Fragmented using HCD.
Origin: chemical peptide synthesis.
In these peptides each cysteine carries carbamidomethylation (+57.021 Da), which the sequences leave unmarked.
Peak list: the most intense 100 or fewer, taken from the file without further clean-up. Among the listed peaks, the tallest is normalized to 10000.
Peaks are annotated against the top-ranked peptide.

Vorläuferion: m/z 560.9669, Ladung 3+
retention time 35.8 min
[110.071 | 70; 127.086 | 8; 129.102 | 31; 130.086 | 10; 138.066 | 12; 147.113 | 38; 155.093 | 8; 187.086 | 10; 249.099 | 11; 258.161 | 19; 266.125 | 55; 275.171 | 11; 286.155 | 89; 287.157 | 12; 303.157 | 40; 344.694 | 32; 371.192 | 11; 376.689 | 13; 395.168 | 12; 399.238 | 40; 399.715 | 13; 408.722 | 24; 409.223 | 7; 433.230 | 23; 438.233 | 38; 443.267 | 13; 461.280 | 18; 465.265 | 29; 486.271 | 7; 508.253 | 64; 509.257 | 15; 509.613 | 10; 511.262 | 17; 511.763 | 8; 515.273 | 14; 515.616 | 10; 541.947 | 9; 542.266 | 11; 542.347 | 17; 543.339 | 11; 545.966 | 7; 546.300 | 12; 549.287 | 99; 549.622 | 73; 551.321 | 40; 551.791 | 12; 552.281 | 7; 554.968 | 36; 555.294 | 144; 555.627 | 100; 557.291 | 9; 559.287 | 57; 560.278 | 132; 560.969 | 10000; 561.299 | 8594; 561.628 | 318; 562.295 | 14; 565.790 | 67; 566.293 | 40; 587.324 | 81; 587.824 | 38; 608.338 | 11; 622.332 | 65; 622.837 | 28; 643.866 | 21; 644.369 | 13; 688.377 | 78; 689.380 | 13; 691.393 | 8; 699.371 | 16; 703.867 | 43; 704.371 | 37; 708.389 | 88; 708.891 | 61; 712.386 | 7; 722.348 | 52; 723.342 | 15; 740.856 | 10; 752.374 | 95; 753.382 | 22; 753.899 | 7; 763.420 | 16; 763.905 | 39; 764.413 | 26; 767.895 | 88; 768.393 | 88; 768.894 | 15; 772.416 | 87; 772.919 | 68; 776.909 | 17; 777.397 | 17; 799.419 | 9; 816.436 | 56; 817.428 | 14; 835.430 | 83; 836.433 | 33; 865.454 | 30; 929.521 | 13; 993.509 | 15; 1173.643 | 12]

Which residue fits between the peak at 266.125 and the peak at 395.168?
The spacing comes out at 129.043. That corresponds to glutamate (E), residue mass 129.043.

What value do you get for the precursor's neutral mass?
Mass (neutral) 1679.879 Da, computed as (m/z − 1.00728) × 3.

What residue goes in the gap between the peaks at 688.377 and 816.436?
It works out to 128.059, which fits glutamine (Q) (residue mass 128.059).

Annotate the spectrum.
147.113 → y1
275.171 → y2
438.233 → y3
551.321 → y4
688.377 → y5
344.694 → y5^2+
816.436 → y6
408.722 → y6^2+
929.521 → y7
465.265 → y7^2+
1173.643 → y9
587.324 → y9^2+
643.866 → y10^2+
708.389 → y11^2+
772.416 → y12^2+
266.125 → b2
395.168 → b3
508.253 → b4
303.157 → b5^2+
752.374 → b6
376.689 → b6^2+
865.454 → b7
433.230 → b7^2+
993.509 → b8
565.790 → b9^2+
622.332 → b10^2+
703.867 → b11^2+
767.895 → b12^2+
129.102 → y1-H2O
130.086 → y1-NH3
763.420 → y12-H2O^2+
763.905 → y12-NH3^2+
249.099 → b2-NH3
554.968 → prec-H2O^3+
555.294 → prec-NH3^3+
560.969 → prec^3+
371.192 → internal-QEI
486.271 → internal-PFIQ
110.071 → imm. H
409.223 → y6^2+ iso1
509.257 → b4 iso1
555.627 → prec-NH3^3+ iso1
561.299 → prec^3+ iso1
566.293 → b9^2+ iso1
587.824 → y9^2+ iso1
622.837 → b10^2+ iso1
644.369 → y10^2+ iso1
689.380 → y5 iso1
704.371 → b11^2+ iso1
708.891 → y11^2+ iso1
753.382 → b6 iso1
764.413 → y12-NH3^2+ iso1
768.393 → b12^2+ iso1
768.894 → b12^2+ iso2
772.919 → y12^2+ iso1

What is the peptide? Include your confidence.
HQEIPFIQHIYQK [very strong]

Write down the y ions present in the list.
y1, y2, y3, y4, y5, y6, y7, y9, y10, y11 and y12.

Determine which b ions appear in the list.
b2, b3, b4, b5, b6, b7, b8, b9, b10, b11 and b12.